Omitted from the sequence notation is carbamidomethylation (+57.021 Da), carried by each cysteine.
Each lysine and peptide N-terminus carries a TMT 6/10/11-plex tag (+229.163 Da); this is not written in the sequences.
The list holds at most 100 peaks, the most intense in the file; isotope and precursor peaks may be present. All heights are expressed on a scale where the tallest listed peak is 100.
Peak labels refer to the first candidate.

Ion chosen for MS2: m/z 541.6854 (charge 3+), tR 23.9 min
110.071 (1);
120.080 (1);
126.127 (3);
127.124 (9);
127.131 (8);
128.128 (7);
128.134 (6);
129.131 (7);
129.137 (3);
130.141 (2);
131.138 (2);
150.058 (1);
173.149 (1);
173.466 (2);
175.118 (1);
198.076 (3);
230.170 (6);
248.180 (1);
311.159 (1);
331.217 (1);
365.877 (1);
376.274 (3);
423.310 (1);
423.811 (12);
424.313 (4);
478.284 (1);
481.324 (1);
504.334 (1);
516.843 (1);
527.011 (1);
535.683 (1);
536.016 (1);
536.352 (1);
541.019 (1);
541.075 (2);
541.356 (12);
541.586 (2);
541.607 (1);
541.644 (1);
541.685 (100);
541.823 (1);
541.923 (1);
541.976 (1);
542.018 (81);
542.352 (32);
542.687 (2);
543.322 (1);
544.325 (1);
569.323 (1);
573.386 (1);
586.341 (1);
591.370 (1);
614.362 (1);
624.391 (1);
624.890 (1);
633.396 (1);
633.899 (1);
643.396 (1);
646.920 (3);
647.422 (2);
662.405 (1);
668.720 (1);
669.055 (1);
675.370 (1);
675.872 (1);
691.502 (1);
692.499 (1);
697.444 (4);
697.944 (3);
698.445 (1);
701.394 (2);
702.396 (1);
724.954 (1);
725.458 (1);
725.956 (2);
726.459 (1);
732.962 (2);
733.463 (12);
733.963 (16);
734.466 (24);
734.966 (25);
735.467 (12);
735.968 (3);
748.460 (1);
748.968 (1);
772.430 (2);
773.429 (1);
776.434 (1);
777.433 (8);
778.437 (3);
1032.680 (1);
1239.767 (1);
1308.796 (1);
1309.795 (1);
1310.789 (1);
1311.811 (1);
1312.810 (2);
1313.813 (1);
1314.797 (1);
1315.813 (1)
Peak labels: y1 +K = 376.274, y3++ +IK = 423.811, y4++ +D = 481.324, y5 +A = 1032.680, y5++ = 516.843, y6++ +L = 573.386, y7++ +F = 646.920, b1 +T = 331.217, b2 +F = 478.284, b3 +L = 591.370, b4 +A = 662.405, b5 +D = 777.433, b7++ +IK = 624.391, p-H2O+++ = 535.683, p+++ = 541.685, Imm-F = 120.080, cleaved tag = 230.170, reporter = 126.127, reporter = 127.124, reporter = 127.131, reporter = 128.128, reporter = 128.134, reporter = 129.131, reporter = 129.137, reporter = 130.141, reporter = 131.138, y3++ isotope = 424.313, p-H2O+++ isotope = 536.016, p-H2O+++ 2nd isotope = 536.352, b7++ isotope = 624.890, y7++ isotope = 647.422, b5 isotope = 778.437
Proposed sequence: TFLADIKK
Match confidence: firm, 99%
Close rivals: none in contention
Mass error: -2.0 ppm; Bonds covered: 6 of 7; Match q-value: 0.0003

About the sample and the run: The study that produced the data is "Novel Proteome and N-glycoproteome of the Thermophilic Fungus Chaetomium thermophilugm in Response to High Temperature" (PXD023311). Organism: Thermochaetoides thermophila. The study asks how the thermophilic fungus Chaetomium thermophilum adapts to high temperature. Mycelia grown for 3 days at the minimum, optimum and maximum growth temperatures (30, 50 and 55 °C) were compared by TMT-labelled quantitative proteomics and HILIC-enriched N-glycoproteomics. Conditions of this sample: strain: CGMCC 3.17990; material: mycelium; medium: CCM medium; time: 3 days growth; temperature: 30, 50 and 55 °C mixed in one TMT set; fraction: 7. Digestion: trypsin. Peptides were fragmented with HCD and the spectra were recorded on Q Exactive Plus.